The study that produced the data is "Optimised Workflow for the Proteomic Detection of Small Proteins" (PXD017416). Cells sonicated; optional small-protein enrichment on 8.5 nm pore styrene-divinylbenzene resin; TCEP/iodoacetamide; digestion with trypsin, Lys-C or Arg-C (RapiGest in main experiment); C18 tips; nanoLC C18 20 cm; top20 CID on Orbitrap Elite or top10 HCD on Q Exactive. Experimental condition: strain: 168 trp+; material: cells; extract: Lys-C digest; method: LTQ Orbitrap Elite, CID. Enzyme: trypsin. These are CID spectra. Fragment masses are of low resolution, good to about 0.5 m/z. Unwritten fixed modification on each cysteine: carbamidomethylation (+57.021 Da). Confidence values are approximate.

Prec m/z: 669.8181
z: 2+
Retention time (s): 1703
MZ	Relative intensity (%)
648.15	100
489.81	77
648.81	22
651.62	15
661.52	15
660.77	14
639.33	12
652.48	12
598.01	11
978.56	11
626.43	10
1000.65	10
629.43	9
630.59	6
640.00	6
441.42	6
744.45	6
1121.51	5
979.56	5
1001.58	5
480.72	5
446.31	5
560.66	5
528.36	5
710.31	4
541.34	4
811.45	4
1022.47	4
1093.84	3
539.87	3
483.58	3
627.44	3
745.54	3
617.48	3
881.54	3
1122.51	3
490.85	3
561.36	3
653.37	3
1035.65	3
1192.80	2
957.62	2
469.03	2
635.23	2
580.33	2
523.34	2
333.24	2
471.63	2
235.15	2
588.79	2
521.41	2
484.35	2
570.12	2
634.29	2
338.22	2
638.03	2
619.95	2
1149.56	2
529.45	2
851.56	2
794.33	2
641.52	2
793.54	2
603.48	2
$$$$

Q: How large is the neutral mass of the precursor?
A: 1337.622 Da = 2 × (m/z − 1.00728).

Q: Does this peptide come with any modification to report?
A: Yes. Modification entry: carbamylation on the N-terminus.

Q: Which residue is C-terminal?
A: Lysine (K).

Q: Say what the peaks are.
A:
| m/z | ion |
|---|---|
| 333.24 | a3 |
| 441.42 | y8^2 |
| 489.81 | y9^2 |
| 528.36 | y5 |
| 529.45 | y5 iso1 |
| 598.01 | y11^2 |
| 629.43 | y6 |
| 660.77 | prec-18^2 |
| 710.31 | b6 |
| 744.45 | y7 |
| 745.54 | y7 iso1 |
| 811.45 | b7 |
| 881.54 | y8 |
| 978.56 | y9 |
| 979.56 | y9 iso1 |
| 1022.47 | b9 |
| 1121.51 | b10 |
| 1122.51 | b10 iso1 |

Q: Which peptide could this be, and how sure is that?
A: (+43.01)-TTDPHDTPNVAK
Posterior probability: 0.85

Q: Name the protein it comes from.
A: Cell division protein FtsX (ftsX, O34876), residues 129 to 140.

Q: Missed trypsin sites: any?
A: The peptide contains none.

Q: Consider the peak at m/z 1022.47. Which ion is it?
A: The signal at m/z 1022.47 corresponds to b9, namely the first 9 residues (TTDPHDTPN), charge 1+.